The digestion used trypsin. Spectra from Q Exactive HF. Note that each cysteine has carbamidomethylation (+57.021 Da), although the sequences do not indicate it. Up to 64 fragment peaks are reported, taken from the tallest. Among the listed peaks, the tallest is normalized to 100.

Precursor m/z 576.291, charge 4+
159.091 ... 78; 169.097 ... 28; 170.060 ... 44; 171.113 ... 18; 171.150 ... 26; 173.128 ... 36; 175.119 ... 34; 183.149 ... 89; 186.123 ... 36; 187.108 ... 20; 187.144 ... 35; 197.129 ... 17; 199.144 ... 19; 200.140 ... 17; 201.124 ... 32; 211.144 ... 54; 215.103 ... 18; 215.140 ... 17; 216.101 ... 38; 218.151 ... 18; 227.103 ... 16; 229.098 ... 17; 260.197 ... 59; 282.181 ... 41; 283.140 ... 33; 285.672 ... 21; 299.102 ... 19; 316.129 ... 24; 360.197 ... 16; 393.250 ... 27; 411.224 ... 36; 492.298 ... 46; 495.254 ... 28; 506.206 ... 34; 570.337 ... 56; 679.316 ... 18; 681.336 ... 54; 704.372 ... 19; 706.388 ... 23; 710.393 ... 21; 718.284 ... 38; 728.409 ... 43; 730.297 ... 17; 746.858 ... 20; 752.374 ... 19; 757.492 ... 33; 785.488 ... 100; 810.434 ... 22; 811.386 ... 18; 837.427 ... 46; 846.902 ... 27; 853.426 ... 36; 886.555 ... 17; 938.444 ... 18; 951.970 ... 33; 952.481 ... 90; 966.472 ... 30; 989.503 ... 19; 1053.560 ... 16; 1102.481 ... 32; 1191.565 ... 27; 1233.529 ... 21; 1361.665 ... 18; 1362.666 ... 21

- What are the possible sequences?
  - VDGKPLAEMGLSDERWEEIK (prob. 0.99)

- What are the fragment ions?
  159.09 is Imm-W; 187.11 is a2+; 215.10 is b2+; 260.20 is y2+; 282.18 is internal PLA; 411.22 is internal PLAE; 495.25 is y7++; 681.34 is y11++; 704.37 is y5+; 746.86 is y12++; 810.43 is b8+; 811.39 is y13++; 846.90 is y14++; 951.97 is y16++; 989.50 is y7+; 1191.57 is y9+; 1361.67 is y11+; 1362.67 is y11+ M+1

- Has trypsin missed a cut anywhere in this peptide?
  It contains 1, located after R15.